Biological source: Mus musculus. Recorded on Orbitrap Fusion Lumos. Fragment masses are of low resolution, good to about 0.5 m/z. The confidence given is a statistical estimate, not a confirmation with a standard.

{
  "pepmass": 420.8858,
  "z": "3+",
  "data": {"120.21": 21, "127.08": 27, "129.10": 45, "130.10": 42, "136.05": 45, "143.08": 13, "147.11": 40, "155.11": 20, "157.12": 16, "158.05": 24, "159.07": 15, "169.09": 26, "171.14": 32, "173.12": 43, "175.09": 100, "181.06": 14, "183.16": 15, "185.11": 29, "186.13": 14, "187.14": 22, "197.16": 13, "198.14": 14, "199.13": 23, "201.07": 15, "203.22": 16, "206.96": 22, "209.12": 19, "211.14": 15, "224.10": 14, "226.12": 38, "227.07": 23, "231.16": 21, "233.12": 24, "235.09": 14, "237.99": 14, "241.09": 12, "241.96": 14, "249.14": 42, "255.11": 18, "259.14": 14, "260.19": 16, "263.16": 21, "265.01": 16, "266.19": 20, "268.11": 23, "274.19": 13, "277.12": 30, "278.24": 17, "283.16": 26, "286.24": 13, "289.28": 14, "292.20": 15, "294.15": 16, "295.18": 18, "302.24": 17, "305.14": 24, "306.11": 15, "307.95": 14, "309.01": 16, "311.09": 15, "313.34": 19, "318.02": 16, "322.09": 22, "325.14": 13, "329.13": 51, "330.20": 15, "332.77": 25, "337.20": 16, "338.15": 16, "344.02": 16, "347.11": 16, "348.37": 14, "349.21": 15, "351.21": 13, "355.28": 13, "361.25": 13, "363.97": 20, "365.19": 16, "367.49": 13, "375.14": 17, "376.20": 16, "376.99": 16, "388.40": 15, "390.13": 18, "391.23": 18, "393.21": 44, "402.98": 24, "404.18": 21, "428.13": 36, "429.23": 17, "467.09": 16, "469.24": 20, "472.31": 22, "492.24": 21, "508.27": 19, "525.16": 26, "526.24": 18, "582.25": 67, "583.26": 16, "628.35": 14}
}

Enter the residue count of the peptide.
A total of 11 residues.

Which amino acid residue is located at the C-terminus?
R, that is, arginine.

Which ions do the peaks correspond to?
175.09 y1 +R, 322.09 y2 +M[+15.9949], 393.21 y3 +A, 492.24 y4 +V, 277.12 b2 +EF, 390.13 b3 +L, 249.14 a2, 120.21 imm F

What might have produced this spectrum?
EFLPQGPVAM[+15.9949]R (prob. 99%)

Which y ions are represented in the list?
y1, y2, y3 and y4.

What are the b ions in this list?
b2 and b3.

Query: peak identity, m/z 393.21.
m/z 393.21, ion y3, the last 3 residues (AMR), charge 1+.

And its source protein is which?
Methylglutaconyl-CoA hydratase, mitochondrial (Auh, Q9JLZ3), residues 252 to 262.